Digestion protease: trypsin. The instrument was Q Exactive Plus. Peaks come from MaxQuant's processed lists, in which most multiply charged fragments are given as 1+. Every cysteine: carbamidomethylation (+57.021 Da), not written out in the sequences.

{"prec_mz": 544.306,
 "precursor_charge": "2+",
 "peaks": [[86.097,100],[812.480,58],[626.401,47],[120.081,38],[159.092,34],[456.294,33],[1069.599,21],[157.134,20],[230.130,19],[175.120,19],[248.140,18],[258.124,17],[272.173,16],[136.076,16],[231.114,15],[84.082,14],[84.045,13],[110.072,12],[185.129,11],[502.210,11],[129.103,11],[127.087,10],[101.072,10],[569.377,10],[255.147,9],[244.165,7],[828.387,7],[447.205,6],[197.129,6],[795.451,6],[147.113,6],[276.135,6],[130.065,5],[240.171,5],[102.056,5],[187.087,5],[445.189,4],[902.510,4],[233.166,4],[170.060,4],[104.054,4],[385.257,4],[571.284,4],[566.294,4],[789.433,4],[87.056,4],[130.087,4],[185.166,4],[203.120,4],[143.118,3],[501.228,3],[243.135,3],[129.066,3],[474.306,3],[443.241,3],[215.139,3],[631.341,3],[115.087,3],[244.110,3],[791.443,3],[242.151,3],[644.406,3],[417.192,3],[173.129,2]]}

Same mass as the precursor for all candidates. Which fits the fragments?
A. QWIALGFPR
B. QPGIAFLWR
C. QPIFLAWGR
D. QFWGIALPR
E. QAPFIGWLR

Answer: D

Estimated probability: 0.99
Interpreted peaks:
- imm Q-17, 84.045
- imm L/I, 86.097
- a1, 101.072
- imm F, 120.081
- int. IA-28, 157.134
- imm W, 159.092
- y1, 175.120
- int. IA, 185.129
- int. GIA, 242.151
- int. WG, 244.110
- a2, 248.140
- y2-17, 255.147
- b2-18, 258.124
- y2, 272.173
- b2, 276.135
- y3, 385.257
- b3-17, 445.189
- y4, 456.294
- b4-18, 501.228
- b4-17, 502.210
- y5, 569.377
- y6, 626.401
- y7-17, 795.451
- y7, 812.480